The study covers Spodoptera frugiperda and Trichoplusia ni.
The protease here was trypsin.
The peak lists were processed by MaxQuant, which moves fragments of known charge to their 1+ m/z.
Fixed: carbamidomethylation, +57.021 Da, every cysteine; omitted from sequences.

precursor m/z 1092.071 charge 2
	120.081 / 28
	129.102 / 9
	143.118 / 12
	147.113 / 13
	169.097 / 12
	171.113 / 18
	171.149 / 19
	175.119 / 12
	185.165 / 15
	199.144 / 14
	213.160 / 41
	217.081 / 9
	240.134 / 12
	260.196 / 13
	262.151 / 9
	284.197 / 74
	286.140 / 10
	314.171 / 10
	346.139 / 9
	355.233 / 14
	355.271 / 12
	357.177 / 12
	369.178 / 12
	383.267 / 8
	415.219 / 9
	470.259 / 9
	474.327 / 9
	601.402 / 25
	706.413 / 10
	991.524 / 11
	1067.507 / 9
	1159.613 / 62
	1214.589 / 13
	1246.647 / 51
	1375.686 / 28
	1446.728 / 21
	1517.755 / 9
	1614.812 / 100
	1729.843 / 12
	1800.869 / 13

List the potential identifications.
VLAVADPAAESPAGMSDILLSR
Est. probability: 0.99

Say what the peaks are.
internal AV-28 at 143.118, internal PA at 169.097, internal AV at 171.113, y1 at 175.119, a2 at 185.165, b2 at 213.160, internal ES at 217.081, internal PAA at 240.134, y2 at 262.151, b3 at 284.197, internal VAD at 286.140, internal LAVA at 355.233, a4 at 355.271, internal AVAD at 357.177, internal PAAE at 369.178, b4 at 383.267, y5 at 601.402, y9 at 991.524, y11 at 1159.613, y12 at 1246.647, y13 at 1375.686, y14 at 1446.728, y15 at 1517.755, y16 at 1614.812, y17 at 1729.843, y18 at 1800.869

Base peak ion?
The peak at m/z 1614.812 is y16: the last 16 residues (PAAESPAGMSDILLSR), charge 1+.

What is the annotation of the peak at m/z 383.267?
m/z 383.267 = b4; the first 4 residues (VLAV), charge 1+.